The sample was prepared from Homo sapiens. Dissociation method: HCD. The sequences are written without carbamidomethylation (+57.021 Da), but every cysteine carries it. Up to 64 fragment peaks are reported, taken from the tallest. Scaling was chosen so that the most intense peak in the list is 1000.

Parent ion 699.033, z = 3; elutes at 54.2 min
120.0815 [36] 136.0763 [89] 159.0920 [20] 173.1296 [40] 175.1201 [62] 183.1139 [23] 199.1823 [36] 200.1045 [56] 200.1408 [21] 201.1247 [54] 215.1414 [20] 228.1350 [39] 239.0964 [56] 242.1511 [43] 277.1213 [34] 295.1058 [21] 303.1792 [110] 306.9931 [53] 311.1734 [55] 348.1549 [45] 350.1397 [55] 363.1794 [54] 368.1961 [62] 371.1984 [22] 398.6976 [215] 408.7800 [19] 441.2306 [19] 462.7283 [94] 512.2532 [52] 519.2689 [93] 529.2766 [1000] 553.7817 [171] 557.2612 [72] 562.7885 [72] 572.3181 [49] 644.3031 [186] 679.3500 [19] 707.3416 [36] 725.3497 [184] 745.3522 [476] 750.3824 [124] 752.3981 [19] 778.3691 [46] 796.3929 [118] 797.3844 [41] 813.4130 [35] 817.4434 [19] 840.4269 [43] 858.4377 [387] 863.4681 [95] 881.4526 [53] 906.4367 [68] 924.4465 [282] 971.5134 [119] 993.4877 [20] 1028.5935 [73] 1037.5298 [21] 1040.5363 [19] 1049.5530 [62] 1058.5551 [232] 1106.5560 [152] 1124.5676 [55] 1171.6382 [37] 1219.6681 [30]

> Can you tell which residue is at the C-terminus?
It is arginine (R).

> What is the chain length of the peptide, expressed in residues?
The peptide is 20 residues long.

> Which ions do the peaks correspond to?
y1	175.12
y2	303.18
y4	529.28
y5	644.30
y6	745.35
y7	858.44
y8	971.51
y9	1058.56
y10	1171.64
b6	557.26
b8	725.35
b9	796.39
b10	924.45
b11	1037.53
b12	1124.57
y4-NH3	512.25
y7-H2O	840.43
y9-H2O	1040.54
b8-H2O	707.34
b10-H2O	906.44
b12-H2O	1106.56
internal IS-CO	173.13
internal IS-H2O	183.11
internal AQ	200.10
internal IS	201.12
internal LT	215.14
internal QI	242.15
internal PAAQ	368.20

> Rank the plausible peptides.
TPSSPSPAAQISLLTDPEQR (confidence 0.98)

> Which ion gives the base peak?
The m/z 529.2766 peak is y4, meaning the last 4 residues (PEQR), charge 1+.

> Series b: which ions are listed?
b6, b8, b9, b10, b11 and b12.